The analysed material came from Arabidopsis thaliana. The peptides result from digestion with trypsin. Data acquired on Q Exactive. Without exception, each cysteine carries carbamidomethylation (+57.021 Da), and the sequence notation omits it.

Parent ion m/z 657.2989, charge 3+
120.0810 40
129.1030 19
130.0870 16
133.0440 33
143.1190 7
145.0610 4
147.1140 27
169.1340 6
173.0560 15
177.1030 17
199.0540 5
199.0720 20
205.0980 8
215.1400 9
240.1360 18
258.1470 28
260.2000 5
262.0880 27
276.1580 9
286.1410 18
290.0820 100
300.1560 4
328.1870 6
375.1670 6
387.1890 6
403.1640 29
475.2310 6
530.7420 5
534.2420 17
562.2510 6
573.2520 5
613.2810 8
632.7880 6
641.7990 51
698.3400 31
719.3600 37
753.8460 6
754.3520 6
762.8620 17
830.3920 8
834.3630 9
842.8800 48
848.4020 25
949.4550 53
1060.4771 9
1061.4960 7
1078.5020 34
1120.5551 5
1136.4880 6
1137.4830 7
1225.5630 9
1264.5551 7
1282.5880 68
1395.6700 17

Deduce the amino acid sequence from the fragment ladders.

The precursor ion at m/z 657.2989 carries charge 3+, so its neutral mass is 1968.875 Da.

y ladder (C-terminus first), start = water + proton (19.018):
y1 147.1140: +128.0962 = K
y2 276.1580: +129.0440 = E
y4 534.2420: +258.0840 = a gap consistent with E + E
y6 719.3600: +185.1180 = possibly G + K (order not shown)
y7 848.4020: +129.0420 = E
y8 949.4550: +101.0530 = T
y9 1078.5020: +129.0470 = E
y10 1225.5630: +147.0610 = F
y11 1282.5880: +57.0250 = G
y12 1395.6700: +113.0820 = L/I
From the final y ion to the full peptide (MH+): 574.21 = an open gap

b-ion ladder, read starting at the N-terminus, from a single proton (1.007):
b2 173.0560: +172.0487 = possibly D + G (order not shown)
b3 286.1410: +113.0850 = L/I

Given the precursor mass, the b ion at 286.1410 and the y ion at 1395.6700 break bonds that are 289.08 apart: possibly C(+57.02) + E (order not shown)

Combined: <172.0487>L<289.08>LGFETE<185.1180><258.0840>EK. These steps give only the mass of each gap. Each L may be isoleucine.

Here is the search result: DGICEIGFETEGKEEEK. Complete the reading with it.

Gap 172.0487 -> DG (172.048)
Gap 289.08 -> C(+57.02)E (289.073)
Gap 185.1180 -> GK (185.116)
Gap 258.0840 -> EE (258.085)
Total: 1968.862 Da calculated, 1968.875 Da from the precursor.

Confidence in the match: secure
Interpreted peaks: immonium F at 120.0810, y1-H2O at 129.1030, y1-NH3 at 130.0870, immonium C(cam) at 133.0440, a2 at 145.0610, y1 at 147.1140, b2 at 173.0560, int GF-CO at 177.1030, int GF at 205.0980, a3 at 258.1470, int CE-CO at 262.0880, y2 at 276.1580, b3 at 286.1410, int CE at 290.0820, int EIG at 300.1560, y3-H2O at 387.1890, int ICE at 403.1640, y8++ at 475.2310, y9-H2O++ at 530.7420, y4 at 534.2420, y14+++ at 562.2510, y10++ at 613.2810, y11-H2O++ at 632.7880, y11++ at 641.7990, y12++ at 698.3400, y6 at 719.3600, y13-H2O++ at 753.8460, y13-NH3++ at 754.3520, y13++ at 762.8620, y7-H2O at 830.3920, y14-NH3++ at 834.3630, y14++ at 842.8800, y7 at 848.4020, y8 at 949.4550, y9-H2O at 1060.4771, y9 at 1078.5020, y10 at 1225.5630, y11 at 1282.5880, y12 at 1395.6700